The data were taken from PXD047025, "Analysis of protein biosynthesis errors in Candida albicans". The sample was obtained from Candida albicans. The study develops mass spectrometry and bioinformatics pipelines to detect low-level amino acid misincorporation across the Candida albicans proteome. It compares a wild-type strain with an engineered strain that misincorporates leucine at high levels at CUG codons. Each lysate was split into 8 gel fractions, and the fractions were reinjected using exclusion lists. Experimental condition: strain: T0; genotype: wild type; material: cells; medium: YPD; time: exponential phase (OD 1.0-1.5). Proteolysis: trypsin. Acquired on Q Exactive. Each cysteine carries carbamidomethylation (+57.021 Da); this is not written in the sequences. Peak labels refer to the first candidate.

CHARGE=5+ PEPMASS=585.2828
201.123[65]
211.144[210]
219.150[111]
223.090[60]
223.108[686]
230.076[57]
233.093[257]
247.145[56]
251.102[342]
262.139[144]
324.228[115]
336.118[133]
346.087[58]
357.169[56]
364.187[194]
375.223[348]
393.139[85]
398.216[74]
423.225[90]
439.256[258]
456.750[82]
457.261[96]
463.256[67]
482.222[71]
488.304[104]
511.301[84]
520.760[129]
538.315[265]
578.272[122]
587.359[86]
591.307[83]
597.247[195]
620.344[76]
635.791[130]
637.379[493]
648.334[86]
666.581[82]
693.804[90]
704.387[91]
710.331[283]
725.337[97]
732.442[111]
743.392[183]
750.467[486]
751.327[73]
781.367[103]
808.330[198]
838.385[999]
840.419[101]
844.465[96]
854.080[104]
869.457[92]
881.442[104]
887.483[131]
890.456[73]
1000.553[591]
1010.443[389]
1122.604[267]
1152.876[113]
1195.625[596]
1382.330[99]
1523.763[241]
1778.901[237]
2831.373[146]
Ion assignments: 398.216 is y3 | 511.301 is y4 | 869.457 is y7 | 520.760 is y9++ | 578.272 is y10++ | 635.791 is y11++ | 808.330 is y14++ | 251.102 is b2 | 364.187 is b3 | 463.256 is b4 | 732.442 is b6 | 1000.553 is b9 | 233.093 is b2-H2O | 223.108 is a2 | 346.087 is int(DDD) | 423.225 is int(PPID)
Possible sequences:
1. SYIVIRPGNPPIDDDDDGNDDKINHK - 90%
Elemental formula: C124H192N36O46
Calculated monoisotopic mass: 2921.3791 Da
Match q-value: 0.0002
Protein's organism: Candida albicans
Precursor neutral mass: 2921.378 Da